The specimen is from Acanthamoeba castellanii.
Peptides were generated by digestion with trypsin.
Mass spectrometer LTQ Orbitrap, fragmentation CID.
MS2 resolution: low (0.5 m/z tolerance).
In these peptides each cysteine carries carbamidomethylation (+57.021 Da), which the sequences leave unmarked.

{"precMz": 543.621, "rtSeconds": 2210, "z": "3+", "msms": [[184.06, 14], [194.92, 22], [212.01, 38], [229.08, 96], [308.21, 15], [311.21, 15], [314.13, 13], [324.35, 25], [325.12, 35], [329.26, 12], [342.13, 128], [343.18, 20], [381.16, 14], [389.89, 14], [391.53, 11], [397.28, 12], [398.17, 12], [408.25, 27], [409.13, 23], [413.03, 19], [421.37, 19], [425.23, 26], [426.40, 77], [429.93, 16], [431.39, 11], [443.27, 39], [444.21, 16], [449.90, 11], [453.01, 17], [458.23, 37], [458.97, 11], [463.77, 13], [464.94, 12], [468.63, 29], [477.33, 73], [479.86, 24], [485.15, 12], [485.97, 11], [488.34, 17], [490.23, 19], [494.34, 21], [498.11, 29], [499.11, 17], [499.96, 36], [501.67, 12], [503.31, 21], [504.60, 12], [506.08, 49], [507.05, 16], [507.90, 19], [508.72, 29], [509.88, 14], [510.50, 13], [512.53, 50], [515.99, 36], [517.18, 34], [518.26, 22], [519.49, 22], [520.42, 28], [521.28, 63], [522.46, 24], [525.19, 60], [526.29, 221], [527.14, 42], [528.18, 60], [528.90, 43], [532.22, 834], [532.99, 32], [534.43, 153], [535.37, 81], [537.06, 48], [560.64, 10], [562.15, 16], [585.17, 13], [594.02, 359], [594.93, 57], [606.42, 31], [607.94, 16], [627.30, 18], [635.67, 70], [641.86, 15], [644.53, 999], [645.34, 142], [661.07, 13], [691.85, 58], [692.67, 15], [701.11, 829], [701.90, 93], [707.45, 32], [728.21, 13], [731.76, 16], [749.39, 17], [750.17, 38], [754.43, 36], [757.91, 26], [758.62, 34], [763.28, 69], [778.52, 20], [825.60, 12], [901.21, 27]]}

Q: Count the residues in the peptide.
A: 15 residues.

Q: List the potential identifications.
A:
* NNLTLGTHATANFVR: 99%

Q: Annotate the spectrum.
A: 606.42 (y5), 707.45 (y6), 458.23 (y8^2), 508.72 (y9^2), 594.02 (y11^2), 644.53 (y12^2), 701.11 (y13^2), 757.91 (y14^2), 229.08 (b2), 342.13 (b3), 443.27 (b4), 425.23 (b4-H2O), 444.21 (b4 13C)

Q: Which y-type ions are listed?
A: y5, y6, y8, y9, y11, y12, y13 and y14.

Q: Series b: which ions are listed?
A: b2, b3 and b4.